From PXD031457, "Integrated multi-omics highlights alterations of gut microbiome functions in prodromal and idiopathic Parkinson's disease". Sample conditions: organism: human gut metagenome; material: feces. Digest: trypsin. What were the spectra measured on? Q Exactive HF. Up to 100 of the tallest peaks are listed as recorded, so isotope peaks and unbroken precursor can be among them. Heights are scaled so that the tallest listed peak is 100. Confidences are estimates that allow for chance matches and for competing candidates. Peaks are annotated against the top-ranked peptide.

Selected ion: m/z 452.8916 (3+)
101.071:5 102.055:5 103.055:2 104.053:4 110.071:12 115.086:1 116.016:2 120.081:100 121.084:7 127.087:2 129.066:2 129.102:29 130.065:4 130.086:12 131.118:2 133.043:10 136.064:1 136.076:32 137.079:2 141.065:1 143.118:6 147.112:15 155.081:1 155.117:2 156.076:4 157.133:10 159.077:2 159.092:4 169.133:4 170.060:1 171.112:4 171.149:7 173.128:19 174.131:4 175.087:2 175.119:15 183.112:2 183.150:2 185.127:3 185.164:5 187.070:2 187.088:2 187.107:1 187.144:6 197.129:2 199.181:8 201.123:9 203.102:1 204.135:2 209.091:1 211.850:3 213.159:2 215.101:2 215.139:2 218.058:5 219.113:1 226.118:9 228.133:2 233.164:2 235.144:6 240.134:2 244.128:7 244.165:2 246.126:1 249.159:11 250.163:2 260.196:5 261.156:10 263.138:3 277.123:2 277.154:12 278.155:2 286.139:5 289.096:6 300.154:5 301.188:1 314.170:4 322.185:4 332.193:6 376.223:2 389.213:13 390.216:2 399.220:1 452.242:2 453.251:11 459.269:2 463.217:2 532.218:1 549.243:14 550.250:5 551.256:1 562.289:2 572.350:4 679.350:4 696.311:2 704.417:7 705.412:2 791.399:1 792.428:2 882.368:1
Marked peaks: 147.112: y1 +K; 261.156: y2 +N; 332.193: y3 +A; 389.213: y4 +G; 549.243: y5 +C[Carbamidomethyl]; 696.311: y6 +F; 882.368: y8 +DA; 277.154: b2 +LY; 376.223: b3 +V; 129.102: y1-H2O; 130.086: y1-NH3; 244.128: y2-NH3; 532.218: y5-NH3; 249.159: a2; 101.071: int. GA-CO; 129.066: int. GA; 159.077: int. DA-CO; 187.070: int. DA; 187.107: int. VD-CO; 215.101: int. VD; 218.058: int. C[Carbamidomethyl]G; 219.113: int. AF; 235.144: int. YV-CO; 263.138: int. YV; 286.139: int. VDA; 289.096: int. C[Carbamidomethyl]GA; 314.170: int. VVD; 120.081: immonium F; 133.043: immonium C(cam); 136.076: immonium Y; 121.084: immonium F+i; 137.079: immonium Y+i; 250.163: a2+i; 278.155: b2+i; 390.216: y4+i; 550.250: y5+i; 551.256: y5+2i
Likeliest peptide: LYVVDAFC[Carbamidomethyl]GANK
Certainty: 99%
Other contenders: none
Theoretical neutral mass: 1355.6544 Da; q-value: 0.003; Neutral mass: 1355.653 Da; Order taken from the database: L1-Y2, D5-A6